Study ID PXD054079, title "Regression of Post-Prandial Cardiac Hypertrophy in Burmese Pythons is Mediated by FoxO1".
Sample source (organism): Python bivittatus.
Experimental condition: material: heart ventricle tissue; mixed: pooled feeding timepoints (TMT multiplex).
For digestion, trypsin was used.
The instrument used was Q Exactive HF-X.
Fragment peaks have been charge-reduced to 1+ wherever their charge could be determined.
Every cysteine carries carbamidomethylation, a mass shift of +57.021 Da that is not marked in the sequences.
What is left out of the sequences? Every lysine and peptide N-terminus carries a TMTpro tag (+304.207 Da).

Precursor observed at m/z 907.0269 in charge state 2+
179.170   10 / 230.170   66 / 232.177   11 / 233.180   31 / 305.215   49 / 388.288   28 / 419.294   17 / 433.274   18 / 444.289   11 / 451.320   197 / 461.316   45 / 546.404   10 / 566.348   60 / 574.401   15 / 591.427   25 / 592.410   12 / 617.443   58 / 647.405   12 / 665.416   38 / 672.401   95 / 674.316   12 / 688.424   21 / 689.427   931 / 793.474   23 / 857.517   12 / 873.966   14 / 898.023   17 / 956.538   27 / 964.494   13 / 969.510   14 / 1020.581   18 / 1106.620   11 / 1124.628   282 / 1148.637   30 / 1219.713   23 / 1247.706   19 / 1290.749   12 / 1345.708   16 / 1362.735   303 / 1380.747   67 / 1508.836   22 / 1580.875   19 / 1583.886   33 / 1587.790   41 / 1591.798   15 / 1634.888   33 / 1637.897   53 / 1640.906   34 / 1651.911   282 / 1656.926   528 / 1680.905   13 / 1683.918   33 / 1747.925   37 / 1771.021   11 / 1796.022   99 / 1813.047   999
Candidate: RLDPAYQVDK - 0.99
Chemical formula: C69[13C]14H135N17[15N]4O23 | Explained intensity: 66% | Cleavages seen: 8 of 9 | Source protein: Myosin-binding protein C, cardiac-type-like (LOC103067958, A0A9F2R9T7) | Location: 376-385 | Order not fixed by the main ion series: P4-A5
Peak labels: 451.320 y1+; 566.348 y2+; 665.416 y3+; 793.474 y4+; 956.538 y5+; 1124.628 y7+; 461.316 b1+; 574.401 b2+; 689.427 b3+; 857.517 b5+; 1020.581 b6+; 1148.637 b7+; 1247.706 b8+; 1362.735 b9+; 647.405 y3-H2O+; 1106.620 y7-H2O+; 672.401 b3-NH3+; 1345.708 b9-NH3+; 546.404 a2+; 1219.713 a8+; 898.023 precursor-H2O++; 1813.047 precursor+; 674.316 int(PAYQVD); 305.215 tag ion